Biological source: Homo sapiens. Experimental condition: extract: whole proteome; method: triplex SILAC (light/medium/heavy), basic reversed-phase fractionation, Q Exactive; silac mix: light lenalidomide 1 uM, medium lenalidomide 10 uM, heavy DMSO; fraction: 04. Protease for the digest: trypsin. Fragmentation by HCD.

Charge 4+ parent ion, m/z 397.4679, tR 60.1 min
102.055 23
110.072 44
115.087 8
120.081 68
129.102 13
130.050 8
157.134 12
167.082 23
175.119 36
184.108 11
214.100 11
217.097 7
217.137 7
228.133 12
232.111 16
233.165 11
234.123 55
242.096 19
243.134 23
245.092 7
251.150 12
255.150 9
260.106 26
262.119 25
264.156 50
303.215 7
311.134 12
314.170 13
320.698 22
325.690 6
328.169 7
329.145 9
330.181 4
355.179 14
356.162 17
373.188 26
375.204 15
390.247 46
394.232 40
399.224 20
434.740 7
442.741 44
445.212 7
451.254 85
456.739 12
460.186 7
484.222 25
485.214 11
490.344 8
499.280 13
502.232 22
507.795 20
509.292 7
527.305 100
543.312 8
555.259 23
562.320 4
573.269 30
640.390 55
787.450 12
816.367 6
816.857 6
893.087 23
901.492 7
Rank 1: QMLEALNFLHSKR 0.99
Calculated mass: 1585.8399 Da | Intensity explained: 81% | Cleavages seen: 11 of 12 | Precursor neutral mass: 1585.842 Da | Stretches of unproven order: Q1-M2
Peak annotations:
y1 175.12
y2 303.22
y3 390.25
y4 527.31
y4++ 264.16
y5 640.39
y5++ 320.70
y6 787.45
y6++ 394.23
y7 901.49
y7++ 451.25
y8++ 507.80
y9++ 543.31
b2 260.11
b3 373.19
b4 502.23
b5 573.27
y4-H2O 509.29
y4-H2O++ 255.15
y7-NH3++ 442.74
y8-NH3++ 499.28
b2-H2O 242.10
b3-H2O 355.18
b3-NH3 356.16
b4-H2O 484.22
b5-H2O 555.26
a2 232.11
internal LN 228.13
internal NF-CO 234.12
internal LE 243.13
internal LH 251.15
internal NF 262.12
internal LEA 314.17
internal LNF 375.20
internal MLEA 445.21
E immonium 102.06
H immonium 110.07
F immonium 120.08